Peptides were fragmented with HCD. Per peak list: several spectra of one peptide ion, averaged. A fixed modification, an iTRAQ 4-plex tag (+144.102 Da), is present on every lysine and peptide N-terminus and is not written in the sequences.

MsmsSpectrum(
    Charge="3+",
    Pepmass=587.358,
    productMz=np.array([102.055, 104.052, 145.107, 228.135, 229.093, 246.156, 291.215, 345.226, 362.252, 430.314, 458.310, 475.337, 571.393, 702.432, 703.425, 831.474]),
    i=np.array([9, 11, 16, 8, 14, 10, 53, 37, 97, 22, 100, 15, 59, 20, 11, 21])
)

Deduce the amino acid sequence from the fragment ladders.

The precursor at m/z 587.358, charge 3+, has a neutral mass of 1759.052 Da.

y ladder (C-terminus first), start = water + proton (19.018):
y1 291.215: +272.197 = K(+144.10)
y2 362.252: +71.037 = A
y3 475.337: +113.085 = L/I
y5 703.425: +228.088 = a gap that may be M + P, or N + N (this step gives no order)
Delta (MH+ - last y): 1056.63 = an open gap

b-ion series, N-terminus onward, starting at 1.007 (a proton):
b1 246.156: +245.149 = T with the terminal +144.10
b2 345.226: +99.070 = V
b3 458.310: +113.084 = L/I
b4 571.393: +113.083 = L/I
b5 702.432: +131.039 = M
b6 831.474: +129.042 = E

From b 831.474, y 703.425 and the neutral mass: 226.17 = perhaps L/I + L/I

Putting the steps together: TVLLME<gap 226.17><gap 228.088>LAK. This is not a full sequence. L stands for leucine or isoleucine, which have the same mass.

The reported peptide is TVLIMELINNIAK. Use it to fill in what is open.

226.17 Da is LI, whose residues add up to 226.168.
228.088 Da is NN, whose residues add up to 228.086.
Its calculated mass is 1759.052 Da, and the precursor gives 1759.052.

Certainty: firm, 99%
Fragment annotation: 102.055 immonium E, 104.052 immonium M, 145.107 tag ion, 228.135 int(IN), 229.093 int(NN), 246.156 b(1), 291.215 y(1), 345.226 b(2), 362.252 y(2), 430.314 a(3), 458.310 b(3), 475.337 y(3), 571.393 b(4), 702.432 b(5), 703.425 y(5), 831.474 b(6)